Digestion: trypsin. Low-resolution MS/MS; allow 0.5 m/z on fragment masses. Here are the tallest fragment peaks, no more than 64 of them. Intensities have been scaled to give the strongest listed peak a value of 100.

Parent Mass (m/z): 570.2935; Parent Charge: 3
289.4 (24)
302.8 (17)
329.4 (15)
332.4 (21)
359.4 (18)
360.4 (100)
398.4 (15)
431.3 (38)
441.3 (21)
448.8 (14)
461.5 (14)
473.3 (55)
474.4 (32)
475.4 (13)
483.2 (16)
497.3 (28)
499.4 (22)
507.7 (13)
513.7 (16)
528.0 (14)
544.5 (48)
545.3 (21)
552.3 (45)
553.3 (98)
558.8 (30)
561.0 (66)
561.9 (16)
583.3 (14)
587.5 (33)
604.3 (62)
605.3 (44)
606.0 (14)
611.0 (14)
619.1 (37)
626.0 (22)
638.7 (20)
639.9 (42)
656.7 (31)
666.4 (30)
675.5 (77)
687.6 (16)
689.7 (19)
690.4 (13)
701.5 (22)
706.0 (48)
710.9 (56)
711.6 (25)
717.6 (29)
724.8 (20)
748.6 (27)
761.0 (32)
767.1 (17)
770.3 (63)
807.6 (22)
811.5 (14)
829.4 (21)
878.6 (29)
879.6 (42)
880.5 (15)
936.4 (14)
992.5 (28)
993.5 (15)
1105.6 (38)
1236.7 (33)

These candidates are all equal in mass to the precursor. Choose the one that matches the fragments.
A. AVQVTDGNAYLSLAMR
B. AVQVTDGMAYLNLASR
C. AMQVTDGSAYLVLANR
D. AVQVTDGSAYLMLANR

Option D. Ion matches (b and y): 8 for A, 6 for B, 6 for C and 18 for D.

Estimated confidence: 99%
Identified fragments: 360.4 -> y3; 553.3 -> b11(2+); 675.5 -> b13(2+); 770.3 -> y14(2+); 604.3 -> y5; 710.9 -> b14(2+); 473.3 -> y4; 706.0 -> y13(2+); 544.5 -> b11-H2O(2+); 1105.6 -> b11; 619.1 -> b12(2+); 1236.7 -> b12; 656.7 -> y12(2+); 666.4 -> b13-H2O(2+); 717.6 -> y6; 992.5 -> b10; 289.4 -> y2; 499.4 -> b5; 829.4 -> b9; 359.4 -> y6(2+); 302.8 -> y5(2+); 398.4 -> b4; 993.5 -> b10 iso1; 606.0 -> y11(2+)